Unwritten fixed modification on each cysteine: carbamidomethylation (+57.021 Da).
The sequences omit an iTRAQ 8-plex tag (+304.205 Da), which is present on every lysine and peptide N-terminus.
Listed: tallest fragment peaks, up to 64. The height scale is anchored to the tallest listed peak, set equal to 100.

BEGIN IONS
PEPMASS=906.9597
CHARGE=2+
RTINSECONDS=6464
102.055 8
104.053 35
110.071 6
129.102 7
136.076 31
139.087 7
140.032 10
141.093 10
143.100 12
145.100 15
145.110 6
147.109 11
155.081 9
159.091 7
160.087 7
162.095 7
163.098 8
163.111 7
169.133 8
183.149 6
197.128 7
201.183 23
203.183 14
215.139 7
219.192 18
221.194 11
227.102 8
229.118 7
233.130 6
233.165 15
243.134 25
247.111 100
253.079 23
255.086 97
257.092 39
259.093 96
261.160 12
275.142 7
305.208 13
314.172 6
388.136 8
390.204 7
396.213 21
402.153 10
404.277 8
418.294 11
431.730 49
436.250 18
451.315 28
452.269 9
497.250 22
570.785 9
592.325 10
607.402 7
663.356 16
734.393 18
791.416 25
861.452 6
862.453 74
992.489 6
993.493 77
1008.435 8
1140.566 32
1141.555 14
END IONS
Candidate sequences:
  GTEAAGAMFLEAIPM	almost certain
Modified residues: only the fixed ones
Chemical formula: C73[13C]7H129N18[15N]O24S2
Explained intensity: 32%
Backbone bonds with an ion: 8 of 14
Protein's organism: Homo sapiens
Order taken from the database: G1-E3, L10-I13, P14-M15
Identified fragments: 102.055 [imm(E)]; 104.053 [imm(M)]; 247.111 [y2]; 314.172 [int LEA]; 592.325 [b3]; 663.356 [b4]; 734.393 [b5]; 791.416 [b6]; 862.453 [b7]; 993.493 [b8]; 1140.566 [b9]

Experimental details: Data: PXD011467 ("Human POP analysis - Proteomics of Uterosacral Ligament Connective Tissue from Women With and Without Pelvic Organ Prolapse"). Sample source (organism): Homo sapiens. Sample conditions: material: uterosacral ligament connective tissue. Proteins were subjected to digestion with trypsin. The instrument used was Q Exactive.